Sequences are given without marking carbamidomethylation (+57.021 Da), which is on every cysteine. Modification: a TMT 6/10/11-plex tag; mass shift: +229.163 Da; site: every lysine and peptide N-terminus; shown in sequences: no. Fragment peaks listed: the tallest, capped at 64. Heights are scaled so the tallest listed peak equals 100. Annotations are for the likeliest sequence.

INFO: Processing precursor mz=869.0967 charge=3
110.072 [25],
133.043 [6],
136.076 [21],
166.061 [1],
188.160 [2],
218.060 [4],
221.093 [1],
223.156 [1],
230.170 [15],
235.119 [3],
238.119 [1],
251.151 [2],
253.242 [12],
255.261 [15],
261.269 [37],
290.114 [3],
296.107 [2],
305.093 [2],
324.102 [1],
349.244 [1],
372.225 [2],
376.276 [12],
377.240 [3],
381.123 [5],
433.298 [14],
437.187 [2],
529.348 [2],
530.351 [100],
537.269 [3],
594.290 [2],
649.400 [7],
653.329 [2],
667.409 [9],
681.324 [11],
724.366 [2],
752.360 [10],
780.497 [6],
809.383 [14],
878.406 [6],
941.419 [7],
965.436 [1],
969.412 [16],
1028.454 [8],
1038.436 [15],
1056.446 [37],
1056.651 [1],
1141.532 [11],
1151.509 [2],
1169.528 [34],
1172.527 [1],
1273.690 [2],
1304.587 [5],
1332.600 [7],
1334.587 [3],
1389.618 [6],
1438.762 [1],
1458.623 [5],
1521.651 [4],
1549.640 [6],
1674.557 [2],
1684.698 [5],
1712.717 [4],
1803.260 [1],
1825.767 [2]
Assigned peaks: y1 (376.276), y2 (433.298), y3 (530.351), y4 (667.409), y5 (780.497), y7 (1056.651), y9 (1273.690), b1 (377.240), b2 (537.269), b3 (594.290), b4 (681.324), b5 (752.360), b6 (809.383), b7 (969.412), b8 (1056.446), b9 (1169.528), b10 (1332.600), b11 (1389.618), b12 (1549.640), b13 (1712.717), y4-H2O (649.400), b8-H2O (1038.436), b9-H2O (1151.509), a1 (349.244), a4 (653.329), a5 (724.366), a7 (941.419), a8 (1028.454), a9 (1141.532), a12 (1521.651), internal CG (218.060), internal YG (221.093), internal LH-CO (223.156), internal HP (235.119), internal LH (251.151), internal CY-CO (296.107), internal CGS (305.093), internal CY (324.102), internal YGC (381.123), internal CYL (437.187), imm. H (110.072), imm. C(cam) (133.043), imm. Y (136.076), intact tag (230.170)
Candidates: {"FCGSAGCSLYGCYLLHPGK": 0.99}
Modified residues: only the fixed ones | Precursor mass error: -0.4 ppm | Explained intensity: 81% | Measured neutral mass: 2604.268 Da | Order not fixed by the main ion series: none

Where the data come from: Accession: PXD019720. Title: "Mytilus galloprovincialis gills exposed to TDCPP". The sample was sourced from Mytilus galloprovincialis. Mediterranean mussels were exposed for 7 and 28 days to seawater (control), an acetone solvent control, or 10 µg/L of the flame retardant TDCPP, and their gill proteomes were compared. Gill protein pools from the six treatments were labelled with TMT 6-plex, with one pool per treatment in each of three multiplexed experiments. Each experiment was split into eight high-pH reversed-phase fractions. Sample conditions: run type: fraction series; material: gills; mixed conditions: control, solvent control (acetone) and TDCPP 10 µg/L at 7 and 28 days; extract: high pH reversed-phase peptide fraction; fraction: fraction 7. Proteolysis: trypsin. Data acquired on LTQ Orbitrap Elite.